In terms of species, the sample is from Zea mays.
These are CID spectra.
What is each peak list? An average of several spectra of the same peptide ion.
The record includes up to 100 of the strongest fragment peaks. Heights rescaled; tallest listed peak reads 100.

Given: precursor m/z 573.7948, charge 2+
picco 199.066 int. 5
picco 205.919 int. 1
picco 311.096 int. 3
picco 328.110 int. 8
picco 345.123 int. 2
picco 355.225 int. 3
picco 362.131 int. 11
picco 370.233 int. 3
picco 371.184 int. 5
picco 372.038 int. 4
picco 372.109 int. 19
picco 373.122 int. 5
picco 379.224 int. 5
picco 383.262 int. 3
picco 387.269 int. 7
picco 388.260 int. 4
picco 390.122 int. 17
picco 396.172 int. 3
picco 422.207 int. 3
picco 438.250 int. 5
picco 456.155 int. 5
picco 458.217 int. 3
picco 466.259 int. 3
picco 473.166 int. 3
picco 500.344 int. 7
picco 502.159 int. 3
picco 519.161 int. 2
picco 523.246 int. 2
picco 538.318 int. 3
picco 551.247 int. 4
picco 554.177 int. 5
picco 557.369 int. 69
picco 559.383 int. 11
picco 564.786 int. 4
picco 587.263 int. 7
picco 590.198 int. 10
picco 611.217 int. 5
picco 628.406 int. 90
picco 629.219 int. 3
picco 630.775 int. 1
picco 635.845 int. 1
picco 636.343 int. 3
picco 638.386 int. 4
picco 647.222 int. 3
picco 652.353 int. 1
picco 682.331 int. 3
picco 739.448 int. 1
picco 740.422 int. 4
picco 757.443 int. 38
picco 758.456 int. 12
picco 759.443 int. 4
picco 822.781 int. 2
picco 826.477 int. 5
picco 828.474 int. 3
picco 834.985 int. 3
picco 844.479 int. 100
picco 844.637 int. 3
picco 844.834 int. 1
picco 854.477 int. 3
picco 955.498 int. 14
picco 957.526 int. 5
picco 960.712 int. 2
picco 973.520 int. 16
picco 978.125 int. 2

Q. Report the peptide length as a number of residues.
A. The peptide is 10 residues long.

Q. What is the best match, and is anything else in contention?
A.
1. [+42.0106]-MESEAGLLVR [99%]

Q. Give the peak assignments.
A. 355.225 = internal AGLL, 362.131 = a3, 370.233 = y3-NH3, 371.184 = internal EAGL, 372.109 = b3-H2O, 379.224 = y7 2+, 383.262 = internal GLLV, 387.269 = y3, 390.122 = b3, 500.344 = y4, 519.161 = b4, 557.369 = y5, 564.786 = precursor-H2O 2+, 590.198 = b5, 628.406 = y6, 629.219 = b6-H2O, 647.222 = b6, 739.448 = y7-H2O, 740.422 = y7-NH3, 757.443 = y7, 758.456 = y7 M+1, 826.477 = y8-H2O, 844.479 = y8, 955.498 = y9-H2O, 973.520 = y9

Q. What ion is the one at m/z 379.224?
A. That peak, m/z 379.224, is y7 2+: the last 7 residues (EAGLLVR), charge 2+.